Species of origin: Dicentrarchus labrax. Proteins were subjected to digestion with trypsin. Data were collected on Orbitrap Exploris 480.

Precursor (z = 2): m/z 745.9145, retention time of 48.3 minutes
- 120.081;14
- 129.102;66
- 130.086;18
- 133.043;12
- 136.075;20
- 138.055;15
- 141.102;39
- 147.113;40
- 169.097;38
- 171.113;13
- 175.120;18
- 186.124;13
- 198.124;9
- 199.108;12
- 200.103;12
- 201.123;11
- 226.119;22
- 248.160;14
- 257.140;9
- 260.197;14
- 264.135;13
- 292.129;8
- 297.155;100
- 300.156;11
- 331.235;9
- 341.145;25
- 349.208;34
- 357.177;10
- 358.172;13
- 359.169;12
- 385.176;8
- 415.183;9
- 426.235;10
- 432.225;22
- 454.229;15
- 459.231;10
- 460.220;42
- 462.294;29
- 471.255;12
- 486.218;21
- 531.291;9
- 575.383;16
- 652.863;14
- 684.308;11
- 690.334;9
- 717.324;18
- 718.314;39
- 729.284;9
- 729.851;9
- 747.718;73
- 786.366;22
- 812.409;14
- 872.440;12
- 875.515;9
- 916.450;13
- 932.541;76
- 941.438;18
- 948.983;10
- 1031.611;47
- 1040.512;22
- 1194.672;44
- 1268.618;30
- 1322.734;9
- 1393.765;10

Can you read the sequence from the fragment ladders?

The uncharged mass of the precursor at m/z 745.9145 (2+) is 1489.814 Da.

y series, C-terminal end first, starting from the mass of water plus a proton (19.018):
y1 147.113: +128.095 = K
y2 248.160: +101.047 = T
y3 349.208: +101.048 = T
y4 462.294: +113.086 = L/I
y? 875.515: +413.221 = an unassigned stretch
y? 932.541: +57.026 = G
y? 1031.611: +99.070 = V
y? 1194.672: +163.061 = Y
y? 1322.734: +128.062 = Q
y? 1393.765: +71.031 = A
MH+ - last y ion: 97.06 = P

Beginning at a proton (1.007), read the b ions from the N-terminus:
b2 169.097: +168.090 = perhaps A + P (order unknown)
b3 297.155: +128.058 = Q
b4 460.220: +163.065 = Y
b? 916.450: +456.230 = an unassigned stretch

Given the precursor mass, the b ion at 916.450 and the y ion at 875.515 break bonds that are 300.14 apart: perhaps H + Y, or N + W (order unknown)
Given the precursor mass, the b ion at 916.450 and the y ion at 462.294 break bonds that are 113.08 apart: L/I

Putting the steps together: PAQYVG<300.14>LLTTK. This is not a full sequence. Any L could be I.

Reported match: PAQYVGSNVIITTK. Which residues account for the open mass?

- SNV: calculated 300.143, observed 300.14
Whole peptide: calculated 1489.814 Da, measured 1489.814.

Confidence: 99%
Marked peaks: 129.102 = y1-H2O | 130.086 = y1-NH3 | 136.075 = Y immonium | 141.102 = a2 | 147.113 = y1 | 169.097 = b2 | 200.103 = AQ internal | 248.160 = y2 | 264.135 = QY-CO internal | 292.129 = QY internal | 297.155 = b3 | 349.208 = y3 | 358.172 = VGSN internal | 432.225 = a4 | 460.220 = b4 | 462.294 = y4 | 652.863 = y12-H2O++ | 875.515 = y8 | 916.450 = b9 | 932.541 = y9 | 1031.611 = y10 | 1194.672 = y11 | 1322.734 = y12 | 1393.765 = y13